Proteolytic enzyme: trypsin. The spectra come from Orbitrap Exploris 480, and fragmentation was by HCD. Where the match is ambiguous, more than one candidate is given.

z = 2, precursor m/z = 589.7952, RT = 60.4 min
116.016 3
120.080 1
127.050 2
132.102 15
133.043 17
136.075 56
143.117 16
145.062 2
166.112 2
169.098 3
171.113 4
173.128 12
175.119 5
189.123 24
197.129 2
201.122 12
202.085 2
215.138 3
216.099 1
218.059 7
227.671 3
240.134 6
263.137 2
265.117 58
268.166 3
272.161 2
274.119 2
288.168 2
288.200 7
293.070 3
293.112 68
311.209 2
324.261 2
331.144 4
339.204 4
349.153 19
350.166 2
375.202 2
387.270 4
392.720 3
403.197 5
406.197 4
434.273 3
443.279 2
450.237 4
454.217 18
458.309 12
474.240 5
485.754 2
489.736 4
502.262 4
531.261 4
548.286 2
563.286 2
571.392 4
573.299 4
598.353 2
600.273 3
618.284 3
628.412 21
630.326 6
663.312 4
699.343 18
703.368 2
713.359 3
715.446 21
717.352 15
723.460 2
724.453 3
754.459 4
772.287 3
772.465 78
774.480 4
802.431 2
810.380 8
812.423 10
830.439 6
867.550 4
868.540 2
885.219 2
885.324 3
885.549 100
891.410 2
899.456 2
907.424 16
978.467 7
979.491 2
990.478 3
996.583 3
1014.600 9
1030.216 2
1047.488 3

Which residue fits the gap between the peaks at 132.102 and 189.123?
The residue matching the gap of 57.021 is glycine (G), residue mass 57.021.

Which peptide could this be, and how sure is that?
  VPAAYAGSLC[Carbamidomethyl]GL, confident

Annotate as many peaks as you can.
132.102: y1; 189.123: y2; 349.153: y3; 197.129: b2; 268.166: b3; 339.204: b4; 502.262: b5; 573.299: b6; 630.326: b7; 717.352: b8; 830.439: b9; 990.478: b10; 1047.488: b11; 171.113: y2-H2O; 331.144: y3-H2O; 531.261: y5-H2O; 699.343: b8-H2O; 812.423: b9-H2O; 311.209: a4; 216.099: internal AGS; 240.134: internal PAA; 403.197: internal PAAY; 133.043: imm C(cam); 136.075: imm Y

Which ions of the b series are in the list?
b2, b3, b4, b5, b6, b7, b8, b9, b10 and b11.

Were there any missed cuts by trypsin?
No missed cleavages.